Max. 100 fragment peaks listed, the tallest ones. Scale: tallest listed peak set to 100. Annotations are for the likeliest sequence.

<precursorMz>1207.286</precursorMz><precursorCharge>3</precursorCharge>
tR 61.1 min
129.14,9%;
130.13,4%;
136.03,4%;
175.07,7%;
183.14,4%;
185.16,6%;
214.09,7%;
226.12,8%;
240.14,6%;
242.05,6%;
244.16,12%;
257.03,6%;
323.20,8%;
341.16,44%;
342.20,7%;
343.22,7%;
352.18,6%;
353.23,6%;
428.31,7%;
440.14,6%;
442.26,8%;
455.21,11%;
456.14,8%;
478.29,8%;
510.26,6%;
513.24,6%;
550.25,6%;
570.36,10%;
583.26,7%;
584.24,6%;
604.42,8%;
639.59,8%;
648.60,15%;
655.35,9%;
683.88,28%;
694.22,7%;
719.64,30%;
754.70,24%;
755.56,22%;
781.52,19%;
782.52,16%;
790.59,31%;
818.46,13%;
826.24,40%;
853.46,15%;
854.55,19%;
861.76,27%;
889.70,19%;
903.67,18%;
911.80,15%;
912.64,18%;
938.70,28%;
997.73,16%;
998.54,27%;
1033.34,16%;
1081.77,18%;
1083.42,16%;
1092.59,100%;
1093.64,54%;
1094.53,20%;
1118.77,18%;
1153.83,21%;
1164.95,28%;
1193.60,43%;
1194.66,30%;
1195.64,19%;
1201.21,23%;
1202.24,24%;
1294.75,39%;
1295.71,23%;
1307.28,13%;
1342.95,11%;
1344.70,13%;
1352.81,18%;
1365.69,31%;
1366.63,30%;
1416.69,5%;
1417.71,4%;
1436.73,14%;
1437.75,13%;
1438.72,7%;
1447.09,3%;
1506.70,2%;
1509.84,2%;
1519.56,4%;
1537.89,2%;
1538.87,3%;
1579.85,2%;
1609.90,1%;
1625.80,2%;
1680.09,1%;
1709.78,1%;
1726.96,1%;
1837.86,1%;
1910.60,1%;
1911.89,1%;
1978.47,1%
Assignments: {"244.16": "y2 +PK", "341.16": "y3 +P", "455.21": "y4 +N", "583.26": "y5 +Q", "853.46": "y8 +AAQ", "1092.59": "y11 +PAA", "1193.60": "y12 +T", "1294.75": "y13 +T", "1365.69": "y14 +A", "1436.73": "y15 +A", "1537.89": "y16 +T", "442.26": "b4", "570.36": "b5 +Q", "648.60": "b13^2", "719.64": "b15^2 +AA", "754.70": "b16^2 +A", "1579.85": "b17 +A", "790.59": "b17^2", "861.76": "b19^2 +AA", "911.80": "b20^2 +T", "129.14": "y1-H2O", "226.12": "y2-H2O", "323.20": "y3-H2O", "694.22": "y6-NH3", "1352.81": "y31-H2O^2", "240.14": "b2-H2O", "938.70": "b21-H2O^2", "343.22": "a3", "826.24": "b7 or b18^2", "1118.77": "b25-H2O^2 or y25-NH3^2", "1201.21": "parent-H2O^3", "1093.64": "y11 M+1", "1194.66": "y12 M+1"}
Top hit: EKLAQQQANAAAAAAAAAATATSTAATTPAAAAQQNPPK isolated at M+1 [medium, 80%]

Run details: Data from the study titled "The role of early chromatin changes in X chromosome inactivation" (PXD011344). Sampled organism(s): Mus musculus. Experimental condition: strain: TX1072 female embryonic stem cell line or derived clone; material: embryonic stem cell nuclear extract; extract: anti-FLAG immunoprecipitation, on-bead digest. Enzyme used for proteolysis: trypsin. Which instrument and fragmentation? Orbitrap Fusion and HCD. Fragment masses are of low resolution, good to about 0.5 m/z.